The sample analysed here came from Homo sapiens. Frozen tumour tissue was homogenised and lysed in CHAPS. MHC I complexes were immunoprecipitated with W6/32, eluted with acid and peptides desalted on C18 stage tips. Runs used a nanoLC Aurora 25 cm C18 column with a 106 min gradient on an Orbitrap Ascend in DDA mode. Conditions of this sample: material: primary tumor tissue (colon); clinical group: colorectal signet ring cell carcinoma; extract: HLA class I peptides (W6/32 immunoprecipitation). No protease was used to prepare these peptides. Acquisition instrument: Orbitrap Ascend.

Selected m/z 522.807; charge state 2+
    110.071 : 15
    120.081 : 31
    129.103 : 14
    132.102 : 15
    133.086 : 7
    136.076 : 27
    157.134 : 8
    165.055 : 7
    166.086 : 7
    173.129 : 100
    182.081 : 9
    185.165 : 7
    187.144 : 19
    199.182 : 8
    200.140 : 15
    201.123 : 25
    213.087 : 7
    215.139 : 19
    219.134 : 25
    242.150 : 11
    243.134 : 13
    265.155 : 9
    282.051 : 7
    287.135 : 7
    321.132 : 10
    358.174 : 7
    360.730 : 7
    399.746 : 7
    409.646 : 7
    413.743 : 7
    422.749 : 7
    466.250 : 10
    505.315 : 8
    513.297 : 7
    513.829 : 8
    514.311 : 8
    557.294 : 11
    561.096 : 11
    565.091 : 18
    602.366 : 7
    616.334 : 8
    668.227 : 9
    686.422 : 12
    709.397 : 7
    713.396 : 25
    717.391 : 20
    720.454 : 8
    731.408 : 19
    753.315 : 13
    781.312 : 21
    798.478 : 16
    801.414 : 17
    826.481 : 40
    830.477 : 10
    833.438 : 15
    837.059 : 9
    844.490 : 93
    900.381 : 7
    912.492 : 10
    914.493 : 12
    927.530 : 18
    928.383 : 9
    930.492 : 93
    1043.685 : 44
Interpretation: SLLERNITV
Conf.: 99%
Alternative assignments: none close
Modified residues: none
Chemical formula: C45H81N13O15
Monoisotopic mass: 1043.5975 Da
Intensity explained: 34%
From protein: RING finger protein 150 (RNF150, Q9ULK6)
Measured neutral mass: 1043.599 Da
Stretches of unproven order: S1-L2, R5-N6
Marked peaks:
m/z 173.13: a2
m/z 201.12: b2
m/z 219.13: y2
m/z 413.74: b7²⁺
m/z 422.75: y7²⁺
m/z 602.37: y5
m/z 713.40: b6
m/z 731.41: y6
m/z 826.48: b7
m/z 844.49: y7
m/z 927.53: b8